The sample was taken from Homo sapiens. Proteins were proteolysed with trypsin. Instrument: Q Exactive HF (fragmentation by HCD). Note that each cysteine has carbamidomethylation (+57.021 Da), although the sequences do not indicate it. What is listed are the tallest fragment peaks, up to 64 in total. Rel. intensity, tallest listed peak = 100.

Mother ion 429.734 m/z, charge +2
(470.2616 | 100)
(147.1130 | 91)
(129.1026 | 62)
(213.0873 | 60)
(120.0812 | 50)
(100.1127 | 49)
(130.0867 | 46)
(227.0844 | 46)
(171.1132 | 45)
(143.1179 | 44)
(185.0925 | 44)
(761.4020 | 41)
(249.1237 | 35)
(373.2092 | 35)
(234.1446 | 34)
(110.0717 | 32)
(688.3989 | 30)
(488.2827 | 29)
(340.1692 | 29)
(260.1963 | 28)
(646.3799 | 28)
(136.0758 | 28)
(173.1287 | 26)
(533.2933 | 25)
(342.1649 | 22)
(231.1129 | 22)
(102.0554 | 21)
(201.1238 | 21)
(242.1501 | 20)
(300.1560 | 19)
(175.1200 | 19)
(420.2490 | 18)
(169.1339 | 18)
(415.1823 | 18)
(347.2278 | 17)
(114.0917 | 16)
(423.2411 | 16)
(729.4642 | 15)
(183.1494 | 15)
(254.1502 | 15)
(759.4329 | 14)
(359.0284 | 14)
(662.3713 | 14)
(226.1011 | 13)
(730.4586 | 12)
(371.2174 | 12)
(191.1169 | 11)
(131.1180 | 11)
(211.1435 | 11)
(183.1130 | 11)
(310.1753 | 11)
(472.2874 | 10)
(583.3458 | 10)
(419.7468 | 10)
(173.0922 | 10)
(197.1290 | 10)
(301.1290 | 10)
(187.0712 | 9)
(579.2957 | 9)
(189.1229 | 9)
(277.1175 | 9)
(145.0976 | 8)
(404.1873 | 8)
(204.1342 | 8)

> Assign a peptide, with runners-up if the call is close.
PDLGELSK, high, 99%

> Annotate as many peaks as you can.
* 147.11 = y1 +K
* 234.14 = y2 +S
* 347.23 = y3 +L
* 533.29 = y5 +GE
* 646.38 = y6 +L
* 761.40 = y7 +D
* 213.09 = b2 +PD
* 129.10 = y1-H2O
* 130.09 = y1-NH3
* 185.09 = a2
* 300.16 = int. LGE
* 415.18 = int. DLGE
* 102.06 = imm(E)

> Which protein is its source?
NADH dehydrogenase [ubiquinone] 1 alpha subcomplex subunit 8 (NDUFA8, P51970), residues 120 to 127.